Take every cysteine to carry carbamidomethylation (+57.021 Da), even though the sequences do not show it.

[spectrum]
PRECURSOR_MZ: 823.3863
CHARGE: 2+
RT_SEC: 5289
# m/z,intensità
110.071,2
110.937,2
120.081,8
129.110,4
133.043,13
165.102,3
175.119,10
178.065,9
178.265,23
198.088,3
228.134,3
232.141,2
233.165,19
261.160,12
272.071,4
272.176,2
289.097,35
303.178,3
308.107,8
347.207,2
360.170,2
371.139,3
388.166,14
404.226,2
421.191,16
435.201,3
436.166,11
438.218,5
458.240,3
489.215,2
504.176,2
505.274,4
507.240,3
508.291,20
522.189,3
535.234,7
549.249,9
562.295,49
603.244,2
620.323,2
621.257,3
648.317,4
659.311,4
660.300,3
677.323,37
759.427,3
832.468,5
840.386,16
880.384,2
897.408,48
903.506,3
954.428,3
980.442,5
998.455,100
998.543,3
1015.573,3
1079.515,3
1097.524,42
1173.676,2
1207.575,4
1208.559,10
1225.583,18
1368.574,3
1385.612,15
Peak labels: 175.119 (y1), 303.178 (y2), 404.226 (y3), 505.274 (y4), 562.295 (y5), 677.323 (y6), 840.386 (y7), 897.408 (y8), 998.455 (y9), 1097.524 (y10), 1225.583 (y11), 1385.612 (y12), 261.160 (b2), 421.191 (b3), 549.249 (b4), 648.317 (b5), 659.311 (y6-H2O), 660.300 (y6-NH3), 880.384 (y8-NH3), 980.442 (y9-H2O), 1079.515 (y10-H2O), 1207.575 (y11-H2O), 1208.559 (y11-NH3), 233.165 (a2), 620.323 (a5), 228.134 (int. QV), 289.097 (int. CQ), 308.107 (int. FC), 388.166 (int. CQV), 436.166 (int. FCQ), 489.215 (int. CQVT), 535.234 (int. FCQV), 120.081 (immonium F), 133.043 (immonium C(cam))
Candidate: IFCQVTGYN[Deamidated]GTTQR (prob. 0.99)
Share of listed intensity explained: 80% | Bond coverage: 12 of 13 | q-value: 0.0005 | Protein: Cytochrome c oxidase assembly protein CtaG (ctaG, Q2KBM0) | Taxon: Rhizobium etli | Neutral mass: 1644.758 Da | Order taken from the database: I1-F2

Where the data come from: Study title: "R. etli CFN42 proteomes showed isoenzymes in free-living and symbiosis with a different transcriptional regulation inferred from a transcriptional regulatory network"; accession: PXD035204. The sample analysed here came from Rhizobium etli CFN 42. The proteins were cleaved with trypsin. Fragmentation: HCD; instrument: LTQ.